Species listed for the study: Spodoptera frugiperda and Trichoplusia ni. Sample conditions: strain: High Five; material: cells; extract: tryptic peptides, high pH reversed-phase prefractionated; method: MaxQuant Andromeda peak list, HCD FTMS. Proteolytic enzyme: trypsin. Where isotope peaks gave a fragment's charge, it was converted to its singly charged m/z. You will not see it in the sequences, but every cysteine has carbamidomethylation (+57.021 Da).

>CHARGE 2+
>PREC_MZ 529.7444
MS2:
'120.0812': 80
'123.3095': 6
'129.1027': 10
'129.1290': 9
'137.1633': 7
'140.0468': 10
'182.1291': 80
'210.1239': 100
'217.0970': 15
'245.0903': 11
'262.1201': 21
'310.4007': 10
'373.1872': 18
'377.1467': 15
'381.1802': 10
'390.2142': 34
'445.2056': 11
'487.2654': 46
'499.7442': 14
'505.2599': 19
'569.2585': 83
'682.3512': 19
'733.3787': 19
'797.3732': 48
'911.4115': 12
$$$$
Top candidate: FNDLSTM(ox)SK
Reliability: firm
Formula: C44H71N11O17S; Backbone bonds with an ion: 5 of 8; Protein's organism: Trichoplusia ni
Interpreted peaks: 381.1802 y3, 569.2585 y5, 682.3512 y6, 797.3732 y7, 911.4115 y8, 262.1201 b2, 377.1467 b3, 129.1027 y1-H2O, 505.2599 y5-CH4SO, 733.3787 y7-CH4SO, 245.0903 b2-NH3, 120.0812 imm F